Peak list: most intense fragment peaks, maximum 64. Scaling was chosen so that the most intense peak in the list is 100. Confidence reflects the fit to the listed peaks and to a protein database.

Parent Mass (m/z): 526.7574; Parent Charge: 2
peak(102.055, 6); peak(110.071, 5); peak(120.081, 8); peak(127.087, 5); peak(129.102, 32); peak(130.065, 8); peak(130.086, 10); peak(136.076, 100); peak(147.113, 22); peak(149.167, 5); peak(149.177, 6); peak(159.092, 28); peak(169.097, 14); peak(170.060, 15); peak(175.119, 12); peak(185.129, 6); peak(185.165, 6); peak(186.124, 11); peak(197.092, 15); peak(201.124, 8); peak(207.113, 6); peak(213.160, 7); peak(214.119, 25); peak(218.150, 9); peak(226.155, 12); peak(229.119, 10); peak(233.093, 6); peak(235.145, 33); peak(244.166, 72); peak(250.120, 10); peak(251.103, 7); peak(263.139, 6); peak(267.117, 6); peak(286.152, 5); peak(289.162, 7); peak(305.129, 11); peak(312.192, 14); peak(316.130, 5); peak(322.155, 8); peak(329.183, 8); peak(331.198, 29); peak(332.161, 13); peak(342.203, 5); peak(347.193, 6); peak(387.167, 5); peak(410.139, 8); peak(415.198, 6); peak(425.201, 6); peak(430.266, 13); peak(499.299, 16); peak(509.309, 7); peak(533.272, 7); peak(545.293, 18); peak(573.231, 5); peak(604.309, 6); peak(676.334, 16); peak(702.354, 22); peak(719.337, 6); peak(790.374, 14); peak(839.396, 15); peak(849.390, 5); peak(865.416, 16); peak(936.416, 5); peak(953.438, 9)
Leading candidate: VNYMDVSPK - 0.99
Modifications: none | Mass error: -0.6 ppm | Matched intensity: 49% | Bond coverage: 8 of 8 | Neutral mass: 1051.500 Da
Peak labels: y1 (147.113), y2 (244.166), y3 (331.198), y4 (430.266), y5 (545.293), y6 (676.334), y7 (839.396), y8 (953.438), b2 (214.119), y1-H2O (129.102), y1-NH3 (130.086), y2-H2O (226.155), y8-NH3 (936.416), b2-NH3 (197.092), a2 (186.124), internal YMD (410.139), Y immonium (136.076)

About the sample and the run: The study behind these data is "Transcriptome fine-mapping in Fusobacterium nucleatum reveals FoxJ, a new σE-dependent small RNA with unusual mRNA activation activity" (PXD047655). This one is from Fusobacterium nucleatum subsp. nucleatum ATCC 23726. Recorded for this sample: strain: ATCC 23726; material: cells; genome: NZ_CP028109.1. The proteins had been digested by trypsin. For these measurements the instrument was Orbitrap Fusion and fragmentation was done by HCD.